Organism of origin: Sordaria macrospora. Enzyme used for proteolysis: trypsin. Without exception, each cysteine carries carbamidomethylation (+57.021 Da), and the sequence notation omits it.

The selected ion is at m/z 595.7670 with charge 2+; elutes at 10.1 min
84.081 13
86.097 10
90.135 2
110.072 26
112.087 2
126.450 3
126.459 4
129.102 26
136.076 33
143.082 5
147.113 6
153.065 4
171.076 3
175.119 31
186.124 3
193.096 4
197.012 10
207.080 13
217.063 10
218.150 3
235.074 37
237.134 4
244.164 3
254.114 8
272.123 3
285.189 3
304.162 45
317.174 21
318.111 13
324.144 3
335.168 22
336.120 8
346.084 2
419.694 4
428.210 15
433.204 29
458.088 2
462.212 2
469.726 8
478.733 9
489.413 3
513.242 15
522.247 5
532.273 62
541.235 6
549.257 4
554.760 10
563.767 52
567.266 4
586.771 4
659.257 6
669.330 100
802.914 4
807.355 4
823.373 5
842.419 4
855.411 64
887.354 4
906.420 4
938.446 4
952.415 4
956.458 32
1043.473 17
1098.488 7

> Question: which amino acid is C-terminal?
Residue: arginine (R).

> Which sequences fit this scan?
{"M(ox)STWHVEER": "99%"}

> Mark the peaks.
imm H = 110.07, imm R-NH3 = 112.09, b(2)-CH4SO = 171.08, y(1) = 175.12, a(2) = 207.08, b(2)-H2O = 217.06, b(2) = 235.07, internal-HV = 237.13, b(3)-CH4SO = 272.12, y(2) = 304.16, b(3)-H2O = 318.11, internal-WH = 324.14, y(5)^2+ = 335.17, b(3) = 336.12, y(6)-NH3^2+ = 419.69, y(6)^2+ = 428.21, y(3) = 433.20, y(7)-H2O^2+ = 469.73, y(7)^2+ = 478.73, y(8)-H2O^2+ = 513.24, y(8)^2+ = 522.25, y(4) = 532.27, precursor-CH4SO^2+ = 563.77, b(5) = 659.26, y(5) = 669.33, b(7)-CH4SO = 823.37, y(6) = 855.41, y(7)-H2O = 938.45, b(8)-CH4SO = 952.42, y(7) = 956.46

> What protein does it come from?
Lem3/Cdc50 (SMACR_03232, A0A8S9A0R6), residues 124 to 132.

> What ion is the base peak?
The annotation at m/z 669.330 is y(5), which stands for the last 5 residues (HVEER), charge 1+.

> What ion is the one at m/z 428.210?
Identity of m/z 428.210: y(6)^2+ - the last 6 residues (WHVEER), charge 2+.